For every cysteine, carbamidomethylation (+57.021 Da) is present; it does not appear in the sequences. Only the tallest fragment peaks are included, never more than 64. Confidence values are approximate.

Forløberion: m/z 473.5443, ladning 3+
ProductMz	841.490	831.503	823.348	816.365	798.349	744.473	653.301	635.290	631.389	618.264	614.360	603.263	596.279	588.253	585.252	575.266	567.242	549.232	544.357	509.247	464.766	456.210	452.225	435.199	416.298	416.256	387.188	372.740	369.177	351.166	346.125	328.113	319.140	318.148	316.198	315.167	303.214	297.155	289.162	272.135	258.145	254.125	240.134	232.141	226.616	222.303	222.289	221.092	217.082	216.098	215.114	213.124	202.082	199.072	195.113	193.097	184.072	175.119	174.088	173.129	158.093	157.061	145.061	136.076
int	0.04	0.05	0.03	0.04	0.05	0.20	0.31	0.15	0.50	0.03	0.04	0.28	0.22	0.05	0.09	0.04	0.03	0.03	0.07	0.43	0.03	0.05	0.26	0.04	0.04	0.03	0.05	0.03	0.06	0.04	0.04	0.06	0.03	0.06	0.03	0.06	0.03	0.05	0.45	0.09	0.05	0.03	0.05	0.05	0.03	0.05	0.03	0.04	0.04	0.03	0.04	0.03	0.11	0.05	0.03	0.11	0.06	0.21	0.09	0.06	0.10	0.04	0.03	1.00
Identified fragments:
y1 +R 175.119
y2 +G 232.141
y3 +G 289.162
y4 +Y 452.225
y4^2 226.616
y5 +G 509.247
y6 +S 596.279
y7 +G 653.301
y8 +Y 816.365
b2 +KE 258.145
b3 +E 387.188
b5 +SE 603.263
b7 +YG 823.348
y1-NH3 158.093
y2-NH3 215.114
y3-NH3 272.135
y4-NH3 435.199
y7-H2O 635.290
y7-H2O^2 318.148
y8-H2O 798.349
b2-H2O 240.134
b3-H2O 369.177
b4-H2O 456.210
b5-H2O 585.252
a5 575.266
int. GS 145.061
int. GSG-H2O 184.072
int. YG-CO 193.097
int. ES-H2O 199.072
int. GSG 202.082
int. ES 217.082
int. YG 221.092
int. EES-H2O 328.113
int. EES 346.125
immonium Y 136.076
Ranking:
#1 KEESEYGSGYGGR (0.99)
Modified residues: none
Molecular formula: C59H87N17O24
Calculated monoisotopic mass: 1417.6110 Da
Precursor mass error: +0.1 ppm
Explained intensity: 73%
Bond coverage: 10 of 12
Neutral mass: 1417.611 Da

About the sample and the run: The sample analysed here came from Cajanus cajan. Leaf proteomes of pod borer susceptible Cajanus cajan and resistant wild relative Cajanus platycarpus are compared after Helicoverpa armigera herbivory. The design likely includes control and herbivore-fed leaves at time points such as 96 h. Sample details: material: leaf. Proteins were proteolysed with trypsin. Measured on Q Exactive HF.